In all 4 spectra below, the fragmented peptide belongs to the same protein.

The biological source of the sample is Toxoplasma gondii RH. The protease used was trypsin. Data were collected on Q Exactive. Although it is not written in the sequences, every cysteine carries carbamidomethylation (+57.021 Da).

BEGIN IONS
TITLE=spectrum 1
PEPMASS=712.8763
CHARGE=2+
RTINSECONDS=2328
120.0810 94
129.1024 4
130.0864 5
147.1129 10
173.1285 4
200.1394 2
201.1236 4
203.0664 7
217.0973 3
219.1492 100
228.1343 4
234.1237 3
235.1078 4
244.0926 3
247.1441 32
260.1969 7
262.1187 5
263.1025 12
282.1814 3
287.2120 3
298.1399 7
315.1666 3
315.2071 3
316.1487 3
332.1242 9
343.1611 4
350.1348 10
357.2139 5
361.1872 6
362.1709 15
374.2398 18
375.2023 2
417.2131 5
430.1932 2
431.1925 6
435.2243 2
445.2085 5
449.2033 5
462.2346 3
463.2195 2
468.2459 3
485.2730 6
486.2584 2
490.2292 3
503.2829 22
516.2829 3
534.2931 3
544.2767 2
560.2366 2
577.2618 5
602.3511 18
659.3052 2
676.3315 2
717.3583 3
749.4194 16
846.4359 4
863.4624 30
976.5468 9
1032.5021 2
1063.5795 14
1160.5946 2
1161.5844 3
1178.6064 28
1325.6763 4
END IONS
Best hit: VFDSLNFVENLK 99%
Marked peaks: 219.1492 = a2, 120.0810 = imm. F, 247.1441 = b2, 863.4624 = y7, 1178.6064 = y10, 503.2829 = y4, 374.2398 = y3, 602.3511 = y5, 749.4194 = y6, 362.1709 = b3, 1063.5795 = y9, 263.1025 = int FD, 350.1348 = int FDS, 147.1129 = y1, 976.5468 = y8, 332.1242 = int FDS-H2O, 298.1399 = int DSL-H2O, 260.1969 = y2, 203.0664 = int DS, 485.2730 = y4-H2O, 431.1925 = b4-H2O, 361.1872 = int NFV, 449.2033 = b4, 262.1187 = int NF, 130.0864 = y1-NH3, 357.2139 = y3-NH3, 129.1024 = y1-H2O, 343.1611 = int VEN, 846.4359 = y7-NH3, 173.1285 = int SL-CO, 201.1236 = int SL, 228.1343 = int LN, 1325.6763 = y11, 235.1078 = int FD-CO, 316.1487 = int DSL, 490.2292 = int NFVE, 244.0926 = int EN, 1161.5844 = y10-NH3, 315.1666 = int SLN, 234.1237 = int NF-CO, 462.2346 = int SLNF, 200.1394 = int LN-CO, 1160.5946 = y10-H2O, 659.3052 = b6-NH3, 676.3315 = b6, 430.1932 = int DSLN, 486.2584 = y4-NH3, 544.2767 = b5-H2O, 375.2023 = int LNF, 463.2195 = int FDSL

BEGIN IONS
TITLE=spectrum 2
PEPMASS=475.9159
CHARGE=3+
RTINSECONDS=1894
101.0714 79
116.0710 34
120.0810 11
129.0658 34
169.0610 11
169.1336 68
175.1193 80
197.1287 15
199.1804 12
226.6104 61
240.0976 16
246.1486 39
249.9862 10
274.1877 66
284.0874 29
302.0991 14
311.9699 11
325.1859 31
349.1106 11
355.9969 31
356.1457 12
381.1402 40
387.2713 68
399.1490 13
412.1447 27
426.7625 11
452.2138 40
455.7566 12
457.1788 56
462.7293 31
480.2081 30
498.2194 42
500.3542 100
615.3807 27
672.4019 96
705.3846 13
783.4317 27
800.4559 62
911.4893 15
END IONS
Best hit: EGDPVQQGDLLVR 99%
Marked peaks: 500.3542 = y4, 672.4019 = y6, 175.1193 = y1, 101.0714 = imm. Q, 387.2713 = y3, 169.1336 = int PV-CO, 274.1877 = y2, 800.4559 = y7, 498.2194 = b5, 381.1402 = b4-H2O, 325.1859 = int PVQ, 480.2081 = b5-H2O, 284.0874 = b3-H2O, 783.4317 = y7-NH3, 615.3807 = y5, 911.4893 = y8-NH3, 197.1287 = int PV, 302.0991 = b3, 399.1490 = b4, 455.7566 = y8-H2O++, 169.0610 = b2-H2O

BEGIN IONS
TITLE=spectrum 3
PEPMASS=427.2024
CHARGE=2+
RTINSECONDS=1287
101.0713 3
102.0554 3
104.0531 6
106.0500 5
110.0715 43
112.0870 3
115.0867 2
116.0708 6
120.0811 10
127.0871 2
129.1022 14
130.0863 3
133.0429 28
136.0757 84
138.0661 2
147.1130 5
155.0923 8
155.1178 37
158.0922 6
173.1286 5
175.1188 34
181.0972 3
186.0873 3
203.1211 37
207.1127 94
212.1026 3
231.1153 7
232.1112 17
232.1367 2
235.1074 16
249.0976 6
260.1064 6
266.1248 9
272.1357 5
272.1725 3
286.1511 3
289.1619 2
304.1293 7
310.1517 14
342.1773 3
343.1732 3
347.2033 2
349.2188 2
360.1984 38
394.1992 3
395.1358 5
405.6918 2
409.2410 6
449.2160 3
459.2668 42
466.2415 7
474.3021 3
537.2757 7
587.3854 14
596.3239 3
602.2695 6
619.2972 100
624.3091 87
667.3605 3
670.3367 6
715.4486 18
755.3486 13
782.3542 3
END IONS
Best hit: AYCVANR 99%
Marked peaks: 619.2972 = y5, 207.1127 = a2, 136.0757 = imm. Y, 459.2668 = y4, 360.1984 = y3, 175.1188 = y1, 133.0429 = imm. C(cam), 232.1112 = int CV-CO, 235.1074 = b2, 310.1517 = y5++, 602.2695 = y5-NH3, 158.0922 = y1-NH3, 260.1064 = int CV, 395.1358 = b3, 272.1357 = y2-NH3, 186.0873 = int AN, 782.3542 = y6, 343.1732 = y3-NH3, 112.0870 = imm. R-NH3, 289.1619 = y2

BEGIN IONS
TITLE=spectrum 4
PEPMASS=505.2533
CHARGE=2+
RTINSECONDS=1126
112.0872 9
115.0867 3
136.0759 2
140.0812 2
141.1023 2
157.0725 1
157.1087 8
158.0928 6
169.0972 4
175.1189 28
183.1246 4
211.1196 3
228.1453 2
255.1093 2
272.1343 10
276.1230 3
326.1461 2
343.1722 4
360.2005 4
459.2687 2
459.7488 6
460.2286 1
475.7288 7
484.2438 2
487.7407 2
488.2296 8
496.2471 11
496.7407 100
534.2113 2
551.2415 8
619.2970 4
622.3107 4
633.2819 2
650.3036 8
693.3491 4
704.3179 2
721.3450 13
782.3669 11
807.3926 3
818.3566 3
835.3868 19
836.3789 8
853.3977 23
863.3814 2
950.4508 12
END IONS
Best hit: RAYCVANR 99%
Marked peaks: 496.7407 = parent-NH3++, 175.1189 = y1, 853.3977 = y7, 835.3868 = b7, 721.3450 = b6, 496.2471 = parent-H2O++, 782.3669 = y6, 272.1343 = y2-NH3, 112.0872 = imm. R-NH3, 551.2415 = b4, 836.3789 = y7-NH3, 650.3036 = b5, 157.1087 = y1-H2O, 158.0928 = y1-NH3, 360.2005 = y3, 693.3491 = a6, 622.3107 = a5, 343.1722 = y3-NH3, 619.2970 = y5, 211.1196 = b2-NH3, 818.3566 = b7-NH3, 276.1230 = b4++, 807.3926 = a7, 633.2819 = b5-NH3, 136.0759 = imm. Y, 459.2687 = y4, 704.3179 = b6-NH3, 534.2113 = b4-NH3, 228.1453 = b2

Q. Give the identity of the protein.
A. pyruvate carboxylase (BN1205_032410, V4YQK1).

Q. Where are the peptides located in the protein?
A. VFDSLNFVENLK (890-901), RAYCVANR (1106-1113), AYCVANR (1107-1113), EGDPVQQGDLLVR (1377-1389).

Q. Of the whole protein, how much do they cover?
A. 33 of the 1391 residues, or 2%.